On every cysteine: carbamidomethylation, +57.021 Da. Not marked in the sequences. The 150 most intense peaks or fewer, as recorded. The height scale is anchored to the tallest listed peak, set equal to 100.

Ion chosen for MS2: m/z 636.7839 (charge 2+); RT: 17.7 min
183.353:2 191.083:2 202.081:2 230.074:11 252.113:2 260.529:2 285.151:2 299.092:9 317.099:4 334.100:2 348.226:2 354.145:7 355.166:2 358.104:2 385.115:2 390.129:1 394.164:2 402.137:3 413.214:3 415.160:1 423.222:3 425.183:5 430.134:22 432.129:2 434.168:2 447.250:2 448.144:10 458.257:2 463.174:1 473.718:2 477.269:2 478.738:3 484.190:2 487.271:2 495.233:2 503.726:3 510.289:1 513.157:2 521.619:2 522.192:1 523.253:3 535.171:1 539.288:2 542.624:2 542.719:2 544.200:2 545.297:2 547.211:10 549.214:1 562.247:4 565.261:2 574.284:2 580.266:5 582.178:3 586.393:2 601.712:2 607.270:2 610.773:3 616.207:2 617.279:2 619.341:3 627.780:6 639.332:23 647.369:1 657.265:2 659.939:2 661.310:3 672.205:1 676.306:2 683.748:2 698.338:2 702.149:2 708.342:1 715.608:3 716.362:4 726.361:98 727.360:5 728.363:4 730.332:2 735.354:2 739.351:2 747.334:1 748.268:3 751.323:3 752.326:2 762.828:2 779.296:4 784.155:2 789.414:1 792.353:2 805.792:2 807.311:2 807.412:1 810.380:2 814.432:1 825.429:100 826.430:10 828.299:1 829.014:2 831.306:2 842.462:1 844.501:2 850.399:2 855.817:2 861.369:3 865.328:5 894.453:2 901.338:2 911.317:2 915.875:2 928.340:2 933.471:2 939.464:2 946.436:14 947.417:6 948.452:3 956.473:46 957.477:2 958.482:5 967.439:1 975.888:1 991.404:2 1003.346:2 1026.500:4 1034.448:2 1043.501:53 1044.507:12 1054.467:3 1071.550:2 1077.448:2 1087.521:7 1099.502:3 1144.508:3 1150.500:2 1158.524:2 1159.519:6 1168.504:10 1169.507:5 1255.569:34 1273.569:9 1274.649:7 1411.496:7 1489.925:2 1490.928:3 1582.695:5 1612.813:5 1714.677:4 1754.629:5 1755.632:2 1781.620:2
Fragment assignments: 639.332 (y5+), 726.361 (y6+ +S), 825.429 (y7+ +V), 413.214 (y7++), 956.473 (y8+ +M), 478.738 (y8++), 1043.501 (y9+ +S), 1158.524 (y10+ +D), 230.074 (b2+ +ND), 448.144 (b4+ +SM), 547.211 (b5+ +V), 458.257 (y4-H2O+), 708.342 (y6-H2O+), 355.166 (y6-NH3++), 807.412 (y7-H2O+), 299.092 (b3-H2O+), 430.134 (b4-H2O+), 779.296 (b7-H2O+), 202.081 (a2+), 627.780 (parent-H2O++), 727.360 (y6+ isotope), 728.363 (y6+ 2nd isotope), 826.430 (y7+ isotope), 957.477 (y8+ isotope), 1044.507 (y9+ isotope)
Sequences that fit:
- NDSMVSYETVK | almost certain, 99%
Monoisotopic mass: 1271.5704 Da
Matched intensity: 54%
Backbone bonds with an ion: 6 of 10
Order taken from the database: Y7-K11

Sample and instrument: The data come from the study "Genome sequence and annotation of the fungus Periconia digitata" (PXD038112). Source species: Periconia digitata. Recorded for this sample: strain: Y3 (CNCM I-4278); material: mycelium. The sample was digested using trypsin. The experiment used timsTOF Pro as its mass spectrometer.